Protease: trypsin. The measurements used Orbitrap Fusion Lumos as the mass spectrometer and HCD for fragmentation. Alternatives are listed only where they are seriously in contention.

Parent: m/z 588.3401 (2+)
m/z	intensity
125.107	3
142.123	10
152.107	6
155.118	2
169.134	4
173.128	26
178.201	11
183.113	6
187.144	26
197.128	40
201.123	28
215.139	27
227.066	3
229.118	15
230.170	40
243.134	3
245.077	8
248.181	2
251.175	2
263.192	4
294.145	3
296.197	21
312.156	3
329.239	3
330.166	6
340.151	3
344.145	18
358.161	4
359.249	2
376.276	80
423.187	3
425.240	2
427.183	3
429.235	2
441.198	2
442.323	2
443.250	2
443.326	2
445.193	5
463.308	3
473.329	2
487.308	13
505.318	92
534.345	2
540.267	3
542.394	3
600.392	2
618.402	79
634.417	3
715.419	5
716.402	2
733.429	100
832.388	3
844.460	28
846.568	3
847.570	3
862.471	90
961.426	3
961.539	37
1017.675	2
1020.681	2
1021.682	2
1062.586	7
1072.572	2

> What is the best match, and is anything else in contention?
LTVEDLEK[TMT6plex]
Match confidence: 99%
Could also be: none in contention

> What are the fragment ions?
173.128 internal TV-CO; 183.113 internal TV-H2O; 187.144 a2; 197.128 b2-H2O; 201.123 internal TV; 215.139 b2; 227.066 internal ED-H2O; 229.118 internal VE; 230.170 intact tag; 243.134 internal LE; 245.077 internal ED; 296.197 b3-H2O; 312.156 internal TVE-H2O; 330.166 internal TVE; 340.151 internal EDL-H2O; 344.145 internal VED; 358.161 internal EDL; 359.249 y1-NH3; 376.276 y1; 425.240 b4-H2O; 443.250 b4; 445.193 internal TVED; 487.308 y2-H2O; 505.318 y2; 540.267 b5-H2O; 600.392 y3-H2O; 618.402 y3; 715.419 y4-H2O; 716.402 y4-NH3; 733.429 y4; 844.460 y5-H2O; 862.471 y5; 961.539 y6; 1062.586 y7

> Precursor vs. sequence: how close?
Compared with the calculated m/z (588.3397), the error amounts to +0.7 ppm.